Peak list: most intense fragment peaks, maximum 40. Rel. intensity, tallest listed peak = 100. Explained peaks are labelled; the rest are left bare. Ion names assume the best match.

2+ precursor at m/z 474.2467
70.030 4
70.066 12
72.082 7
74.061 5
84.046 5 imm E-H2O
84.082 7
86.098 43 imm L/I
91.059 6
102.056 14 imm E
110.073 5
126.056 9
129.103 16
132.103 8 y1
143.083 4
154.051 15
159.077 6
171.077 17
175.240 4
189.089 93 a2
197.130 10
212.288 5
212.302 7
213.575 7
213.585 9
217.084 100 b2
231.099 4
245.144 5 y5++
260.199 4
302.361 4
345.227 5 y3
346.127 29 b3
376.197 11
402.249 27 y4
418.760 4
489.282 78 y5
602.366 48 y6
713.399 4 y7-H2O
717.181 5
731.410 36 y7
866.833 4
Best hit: SEELSGGRL
How sure: about even, 50%
Competing matches: SEELSGGRI [about even, 50%]
The sequence fits with Ile and with Leu.
Neutral mass: 946.479 Da

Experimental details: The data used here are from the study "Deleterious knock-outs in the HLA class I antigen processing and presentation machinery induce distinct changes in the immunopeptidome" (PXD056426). Derived from Homo sapiens. The sample: strain: HAP1; material: cultured cells; extract: HLA class I immunopeptides (W6/32 immunoprecipitation). The peptides went into the measurement without being digested by a protease. Acquired on Q Exactive HF with HCD.